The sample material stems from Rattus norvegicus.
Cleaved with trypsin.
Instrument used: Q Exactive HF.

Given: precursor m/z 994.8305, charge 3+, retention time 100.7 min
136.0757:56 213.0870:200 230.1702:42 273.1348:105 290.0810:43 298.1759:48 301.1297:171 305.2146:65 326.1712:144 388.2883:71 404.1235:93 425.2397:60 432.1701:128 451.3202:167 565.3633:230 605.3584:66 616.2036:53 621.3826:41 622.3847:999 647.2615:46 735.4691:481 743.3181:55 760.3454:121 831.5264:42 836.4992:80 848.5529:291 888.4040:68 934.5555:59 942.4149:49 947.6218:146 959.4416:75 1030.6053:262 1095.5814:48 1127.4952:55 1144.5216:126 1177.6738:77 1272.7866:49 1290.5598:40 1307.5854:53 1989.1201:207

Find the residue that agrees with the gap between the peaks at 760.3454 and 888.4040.
Spacing 128.0586 -> glutamine (Q), residue mass 128.0586.

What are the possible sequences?
NWMSQLQANAYC[Carbamidomethyl]ENPDIVLIGNK[TMTpro], probability 99%

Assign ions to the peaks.
136.0757 [imm. Y], 213.0870 [internal-PD], 273.1348 [a2], 290.0810 [internal-C[Carbamidomethyl]E], 301.1297 [b2], 305.2146 [cleaved tag], 326.1712 [internal-PDI], 404.1235 [internal-C[Carbamidomethyl]EN], 425.2397 [internal-PDIV], 432.1701 [b3], 451.3202 [y1], 565.3633 [y2], 605.3584 [y3-17], 622.3847 [y3], 647.2615 [b5], 735.4691 [y4], 743.3181 [b6-17], 760.3454 [b6], 831.5264 [y5-17], 848.5529 [y5], 888.4040 [b7], 942.4149 [b8-17], 947.6218 [y6], 959.4416 [b8], 1127.4952 [b10-17], 1144.5216 [b10], 1272.7866 [y9], 1290.5598 [b11-17], 1307.5854 [b11]